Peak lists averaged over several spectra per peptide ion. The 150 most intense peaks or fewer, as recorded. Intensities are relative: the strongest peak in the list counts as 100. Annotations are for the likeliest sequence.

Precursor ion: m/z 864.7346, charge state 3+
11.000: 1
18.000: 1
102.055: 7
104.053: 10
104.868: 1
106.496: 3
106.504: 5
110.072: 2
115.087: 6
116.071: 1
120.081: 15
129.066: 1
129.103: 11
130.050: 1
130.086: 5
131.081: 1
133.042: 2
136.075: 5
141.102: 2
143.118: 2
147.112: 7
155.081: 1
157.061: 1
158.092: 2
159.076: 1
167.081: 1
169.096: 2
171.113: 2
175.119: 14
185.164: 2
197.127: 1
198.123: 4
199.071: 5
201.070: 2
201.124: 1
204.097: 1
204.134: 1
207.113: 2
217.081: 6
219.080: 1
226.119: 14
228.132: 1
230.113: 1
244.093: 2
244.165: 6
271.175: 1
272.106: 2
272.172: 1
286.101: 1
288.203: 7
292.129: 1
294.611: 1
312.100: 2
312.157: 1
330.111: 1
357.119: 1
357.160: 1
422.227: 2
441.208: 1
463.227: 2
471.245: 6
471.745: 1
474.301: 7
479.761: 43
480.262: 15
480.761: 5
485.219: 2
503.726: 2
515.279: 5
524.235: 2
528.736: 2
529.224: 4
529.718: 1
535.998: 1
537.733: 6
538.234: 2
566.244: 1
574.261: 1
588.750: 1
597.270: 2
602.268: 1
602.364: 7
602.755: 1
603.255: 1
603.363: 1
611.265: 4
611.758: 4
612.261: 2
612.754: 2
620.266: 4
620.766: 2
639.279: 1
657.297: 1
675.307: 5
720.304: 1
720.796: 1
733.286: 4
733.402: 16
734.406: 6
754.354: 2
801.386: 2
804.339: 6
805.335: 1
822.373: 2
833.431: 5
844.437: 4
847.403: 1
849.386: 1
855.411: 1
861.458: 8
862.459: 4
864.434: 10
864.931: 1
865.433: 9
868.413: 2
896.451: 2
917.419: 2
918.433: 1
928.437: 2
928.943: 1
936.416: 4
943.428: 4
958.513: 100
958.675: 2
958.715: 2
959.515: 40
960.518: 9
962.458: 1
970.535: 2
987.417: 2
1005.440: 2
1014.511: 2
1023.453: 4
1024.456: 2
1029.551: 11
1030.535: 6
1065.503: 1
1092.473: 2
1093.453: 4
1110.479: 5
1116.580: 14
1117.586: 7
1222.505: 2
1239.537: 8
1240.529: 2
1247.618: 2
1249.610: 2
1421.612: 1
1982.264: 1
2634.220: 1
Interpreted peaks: 175.119 is y1 +R, 288.203 is y2 +L, 474.301 is y4 +SV, 602.364 is y5 +Q, 733.402 is y6 +M, 861.458 is y7 +Q, 958.513 is y8 +P, 479.761 is y8 2+, 1029.551 is y9 +A, 515.279 is y9 2+, 1116.580 is y10 +S, 1247.618 is y11 +M, 292.129 is b3 +SFG, 158.092 is y1-NH3, 271.175 is y2-NH3, 844.437 is y7-NH3, 422.227 is y7-H2O 2+, 471.245 is y8-NH3 2+, 864.434 is b8-CH4SO, 1065.503 is b10-CH4SO, 207.113 is a2, 131.081 is internal SA-CO, 141.102 is internal AP-CO, 143.118 is internal GA[Trimethyl]-CO, 159.076 is internal SA, 169.096 is internal AP, 171.113 is internal GA[Trimethyl], 198.123 is internal PQ-CO, 199.071 is internal SE-H2O, 201.070 is internal MS-H2O, 217.081 is internal SE, 219.080 is internal MS, 226.119 is internal PQ, 230.113 is internal QT, 357.160 is internal PQM, 485.219 is internal PQMQ, 102.055 is imm(E), 104.053 is imm(M), 120.081 is imm(F), 471.745 is y8-NH3 2+ isotope, 480.262 is y8 2+ isotope, 480.761 is y8 2+ 2nd isotope, 603.363 is y5 isotope, 734.406 is y6 isotope, 862.459 is y7 isotope, 865.433 is b8-CH4SO isotope, 959.515 is y8 isotope, 960.518 is y8 2nd isotope, 1117.586 is y10 isotope
Best candidate: SFGA[Trimethyl]M[Oxidation]QTFNSSEMSAPQMQSVLR
How sure: 0.95
Next best: -
Chemical formula: C109H174N30O37S3
Theoretical neutral mass: 2591.1818 Da
Share of listed intensity explained: 65%
Species: Escherichia coli

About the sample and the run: The sample is from Escherichia coli. MS2 fragmentation method: HCD.